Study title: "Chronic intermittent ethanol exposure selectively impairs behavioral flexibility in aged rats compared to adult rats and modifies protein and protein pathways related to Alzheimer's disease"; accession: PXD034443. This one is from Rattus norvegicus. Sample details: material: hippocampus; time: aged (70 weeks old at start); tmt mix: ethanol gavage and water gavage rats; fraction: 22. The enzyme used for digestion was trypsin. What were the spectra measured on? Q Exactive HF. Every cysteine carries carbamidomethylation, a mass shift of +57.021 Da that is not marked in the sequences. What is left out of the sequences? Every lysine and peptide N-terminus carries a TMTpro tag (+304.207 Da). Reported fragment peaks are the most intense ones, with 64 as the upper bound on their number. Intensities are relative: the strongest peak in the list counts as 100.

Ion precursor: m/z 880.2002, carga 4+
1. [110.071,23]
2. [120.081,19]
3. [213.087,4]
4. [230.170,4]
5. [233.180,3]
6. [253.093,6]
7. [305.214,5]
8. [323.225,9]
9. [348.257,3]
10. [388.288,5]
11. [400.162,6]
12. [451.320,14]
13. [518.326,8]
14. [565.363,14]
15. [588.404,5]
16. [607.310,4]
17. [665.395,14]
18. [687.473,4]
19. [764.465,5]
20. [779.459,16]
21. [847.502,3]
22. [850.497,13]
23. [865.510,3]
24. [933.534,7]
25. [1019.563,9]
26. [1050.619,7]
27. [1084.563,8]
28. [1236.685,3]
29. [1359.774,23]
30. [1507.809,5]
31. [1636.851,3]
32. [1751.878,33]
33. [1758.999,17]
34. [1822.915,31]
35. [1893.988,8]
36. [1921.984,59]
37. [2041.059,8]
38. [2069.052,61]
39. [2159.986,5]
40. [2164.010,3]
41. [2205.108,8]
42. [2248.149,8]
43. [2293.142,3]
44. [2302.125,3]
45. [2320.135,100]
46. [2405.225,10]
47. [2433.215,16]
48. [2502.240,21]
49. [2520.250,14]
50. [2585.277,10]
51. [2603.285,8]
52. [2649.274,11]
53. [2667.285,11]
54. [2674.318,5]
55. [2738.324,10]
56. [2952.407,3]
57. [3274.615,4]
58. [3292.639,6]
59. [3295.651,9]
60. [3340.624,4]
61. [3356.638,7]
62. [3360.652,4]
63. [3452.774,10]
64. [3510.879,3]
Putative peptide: GLIVTFDADRDEDAVFHDISM[Oxidation]AVDNK (99%)
Formula: C141[13C]14H243N35[15N]4O51S | Calculated mass: 3516.7692 Da | Protein match: Adenylate kinase 5 (Ak5, A0A8I6GL77) | Residues: 349-374 | Organism: Rattus norvegicus | Neutral mass: 3516.772 Da | Stretches of unproven order: G1-I3, T5-D7, A8-D9, R10-D11, H17-I19, S20-M21, V23-D24
Marked peaks:
110.07	imm(H)
120.08	imm(F)
253.09	internal HD
305.21	cleaved tag
400.16	internal FHD
451.32	y1
565.36	y2
588.40	b3
687.47	b4
779.46	y4
850.50	y5
933.53	y6-CH4SO
1050.62	b7
1084.56	y7
1236.69	b9
1507.81	b11
1636.85	b12
1751.88	b13
1822.92	b14
1893.99	a15
1921.98	b15
2041.06	a16
2069.05	b16